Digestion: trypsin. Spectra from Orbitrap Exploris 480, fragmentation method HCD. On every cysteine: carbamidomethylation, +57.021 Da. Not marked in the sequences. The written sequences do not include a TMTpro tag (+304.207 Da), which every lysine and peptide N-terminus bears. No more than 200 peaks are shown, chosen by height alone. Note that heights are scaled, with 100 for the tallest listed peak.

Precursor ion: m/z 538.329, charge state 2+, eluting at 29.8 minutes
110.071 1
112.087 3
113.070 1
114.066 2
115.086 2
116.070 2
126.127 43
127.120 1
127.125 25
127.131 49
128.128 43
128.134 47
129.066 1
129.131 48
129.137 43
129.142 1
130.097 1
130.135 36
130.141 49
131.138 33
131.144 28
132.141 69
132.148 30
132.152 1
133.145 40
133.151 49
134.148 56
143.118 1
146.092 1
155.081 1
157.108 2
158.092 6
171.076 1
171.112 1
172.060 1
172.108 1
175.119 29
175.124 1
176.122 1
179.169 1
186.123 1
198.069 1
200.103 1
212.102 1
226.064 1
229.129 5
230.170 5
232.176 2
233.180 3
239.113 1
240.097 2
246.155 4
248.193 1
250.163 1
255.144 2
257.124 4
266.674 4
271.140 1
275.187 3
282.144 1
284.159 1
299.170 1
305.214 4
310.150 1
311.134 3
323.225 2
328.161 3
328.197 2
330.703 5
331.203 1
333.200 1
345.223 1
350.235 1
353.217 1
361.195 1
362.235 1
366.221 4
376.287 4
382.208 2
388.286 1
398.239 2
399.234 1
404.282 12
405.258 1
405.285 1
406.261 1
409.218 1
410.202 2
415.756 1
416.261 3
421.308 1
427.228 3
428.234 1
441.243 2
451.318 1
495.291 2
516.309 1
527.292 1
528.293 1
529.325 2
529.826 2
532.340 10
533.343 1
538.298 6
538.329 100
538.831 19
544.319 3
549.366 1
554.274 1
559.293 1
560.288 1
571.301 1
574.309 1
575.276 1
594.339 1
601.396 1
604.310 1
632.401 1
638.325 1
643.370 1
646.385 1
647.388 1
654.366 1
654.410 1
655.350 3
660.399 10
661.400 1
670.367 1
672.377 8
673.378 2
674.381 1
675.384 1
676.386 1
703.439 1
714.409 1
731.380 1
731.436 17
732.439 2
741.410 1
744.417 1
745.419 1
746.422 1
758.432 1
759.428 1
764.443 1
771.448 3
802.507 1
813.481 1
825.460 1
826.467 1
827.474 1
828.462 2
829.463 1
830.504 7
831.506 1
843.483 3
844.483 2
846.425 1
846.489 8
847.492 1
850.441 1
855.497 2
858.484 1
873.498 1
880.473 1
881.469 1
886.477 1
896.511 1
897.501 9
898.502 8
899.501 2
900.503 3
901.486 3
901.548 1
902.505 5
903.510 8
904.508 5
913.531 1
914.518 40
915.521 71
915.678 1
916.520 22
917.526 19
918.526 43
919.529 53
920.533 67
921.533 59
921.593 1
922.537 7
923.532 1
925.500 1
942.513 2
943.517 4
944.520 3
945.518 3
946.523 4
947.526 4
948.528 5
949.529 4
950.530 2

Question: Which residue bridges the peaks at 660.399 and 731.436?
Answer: Subtraction gives 71.037, which matches the residue mass of alanine (A) (71.037).

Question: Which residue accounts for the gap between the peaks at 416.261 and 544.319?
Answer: Gap: 128.058 | Match: glutamine (Q) | Residue mass: 128.059

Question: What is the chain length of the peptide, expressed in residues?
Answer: Residues: 7.

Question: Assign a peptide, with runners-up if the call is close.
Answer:
1. VQQAVAR: secure

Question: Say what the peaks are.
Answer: imm(R-NH3) = 112.087, reporter = 126.127, reporter = 127.120, reporter = 127.125, reporter = 127.131, reporter = 128.128, reporter = 128.134, reporter = 129.131, reporter = 129.137, reporter = 129.142, reporter = 130.135, reporter = 130.141, reporter = 131.138, reporter = 131.144, reporter = 132.141, reporter = 132.148, reporter = 132.152, reporter = 133.145, reporter = 133.151, reporter = 134.148, y1-H2O = 157.108, y1-NH3 = 158.092, y1 = 175.119, y1 isotope = 176.122, y2-NH3 = 229.129, y2 = 246.155, internal QAV = 299.170, cleaved tag = 305.214, internal QQA = 328.161, y3-NH3 = 328.197, y3 = 345.223, a1 = 376.287, y4-NH3 = 399.234, b1 = 404.282, b1 isotope = 405.285, y4 = 416.261, internal QQAV = 427.228, internal QQAV isotope = 428.234, y5-NH3 = 527.292, y5-NH3 isotope = 528.293, precursor-H2O++ = 529.325, precursor-H2O++ isotope = 529.826, b2 = 532.340, b2 isotope = 533.343, precursor++ = 538.329, precursor++ isotope = 538.831, y5 = 544.319, a3 = 632.401, b3-NH3 = 643.370, y6-NH3 = 655.350, b3 = 660.399, b3 isotope = 661.400, y6 = 672.377, y6 isotope = 673.378, y6 2nd isotope = 674.381, a4 = 703.439, b4-NH3 = 714.409, b4 = 731.436, b4 isotope = 732.439, a5 = 802.507, b5-NH3 = 813.481, b5 = 830.504, b5 isotope = 831.506, b6 = 901.548

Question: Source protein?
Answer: Pyridoxal phosphate homeostasis protein (PLPBP, O94903), residues 24 to 30.

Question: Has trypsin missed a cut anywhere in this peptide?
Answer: Missed cleavages: none.